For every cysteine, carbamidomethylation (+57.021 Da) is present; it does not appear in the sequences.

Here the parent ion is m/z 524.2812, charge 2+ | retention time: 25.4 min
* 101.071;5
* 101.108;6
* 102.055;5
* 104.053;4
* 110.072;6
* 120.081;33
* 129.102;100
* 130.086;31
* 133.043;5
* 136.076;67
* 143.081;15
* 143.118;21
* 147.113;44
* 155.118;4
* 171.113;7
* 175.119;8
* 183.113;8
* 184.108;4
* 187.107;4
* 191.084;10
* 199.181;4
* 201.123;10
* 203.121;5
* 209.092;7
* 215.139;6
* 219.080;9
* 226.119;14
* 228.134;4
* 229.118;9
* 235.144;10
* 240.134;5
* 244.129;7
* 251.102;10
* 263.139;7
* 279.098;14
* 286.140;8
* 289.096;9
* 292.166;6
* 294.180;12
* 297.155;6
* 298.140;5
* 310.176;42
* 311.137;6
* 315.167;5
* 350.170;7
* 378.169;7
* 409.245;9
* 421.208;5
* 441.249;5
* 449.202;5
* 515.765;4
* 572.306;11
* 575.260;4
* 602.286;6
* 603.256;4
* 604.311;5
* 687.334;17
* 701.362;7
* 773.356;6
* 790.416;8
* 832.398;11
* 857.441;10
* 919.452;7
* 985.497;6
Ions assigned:
ion	m/z
a1	101.108
imm. E	102.055
imm. F	120.081
y1-H2O	129.102
y1-NH3	130.086
imm. Y	136.076
y1	147.113
b2-H2O	240.134
y2	294.180
int. SVY	350.170
y3	441.249
precursor-NH3++	515.765
y4	604.311
y6	790.416
y7	919.452
Proposed peptide: KESVYFFK, 99%
Mods: none | Formula: C52H74N10O13 | Error: +4.0 ppm | Intensity explained: 45% | Backbone bonds with an ion: 6 of 7 | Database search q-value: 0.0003 | Source protein: Proteoglycan 4 isoform X1 (LOC106584136, A0A1S3PA95) | Residues: 624-631 | Order not fixed by the main ion series: S3-V4
Looks chimeric with: IDKACGAGLDYVYK/3 at m/z 524.93, with b2 229.118, y2 310.176, y3 409.245, y4 572.306, y5 687.334, b8 773.356, y7 857.441, y9 985.497

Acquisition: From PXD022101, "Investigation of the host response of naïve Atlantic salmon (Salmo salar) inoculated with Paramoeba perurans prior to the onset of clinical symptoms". The material is from Salmo salar. Sample conditions: material: blood serum. Protein digestion was performed with trypsin. Spectra from Q Exactive, fragmentation method HCD.